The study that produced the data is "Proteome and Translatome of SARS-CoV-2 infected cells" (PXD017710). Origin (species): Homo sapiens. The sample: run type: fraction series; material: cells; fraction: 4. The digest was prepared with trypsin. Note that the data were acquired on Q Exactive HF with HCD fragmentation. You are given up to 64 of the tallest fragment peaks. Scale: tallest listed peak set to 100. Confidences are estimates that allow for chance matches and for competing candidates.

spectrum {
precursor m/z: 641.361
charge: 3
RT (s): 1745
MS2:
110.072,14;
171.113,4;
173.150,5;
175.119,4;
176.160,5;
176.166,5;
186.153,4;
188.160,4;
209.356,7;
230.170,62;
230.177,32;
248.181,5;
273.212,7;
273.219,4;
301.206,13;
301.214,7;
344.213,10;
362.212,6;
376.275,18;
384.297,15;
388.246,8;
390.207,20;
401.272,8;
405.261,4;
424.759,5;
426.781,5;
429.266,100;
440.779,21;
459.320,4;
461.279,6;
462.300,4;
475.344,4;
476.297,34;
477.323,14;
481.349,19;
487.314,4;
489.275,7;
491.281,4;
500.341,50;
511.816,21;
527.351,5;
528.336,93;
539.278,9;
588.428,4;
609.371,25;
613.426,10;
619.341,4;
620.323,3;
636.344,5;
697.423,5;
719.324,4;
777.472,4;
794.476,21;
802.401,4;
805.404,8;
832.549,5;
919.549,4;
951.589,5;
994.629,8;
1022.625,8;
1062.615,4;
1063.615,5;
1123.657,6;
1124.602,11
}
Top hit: [+229.1629]-GHDEREHPFLVK[+229.1629] 0.90
Mods: a TMT 6/10/11-plex tag on the N-terminus and a TMT 6/10/11-plex tag on K12
Chemical formula: C81[13C]8H138N22[15N]2O23
Bond coverage: 5 of 11
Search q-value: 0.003
Protein: DNA-dependent protein kinase catalytic subunit (PRKDC, P78527)
Neutral mass: 1921.061 Da
Residues whose order the peaks leave open: G1-D3, E4-H7, P8-F9
Matched peaks:
376.28 y1
475.34 y2
588.43 y3
832.55 y5
539.28 b3
110.07 Imm-H
230.17 cleaved tag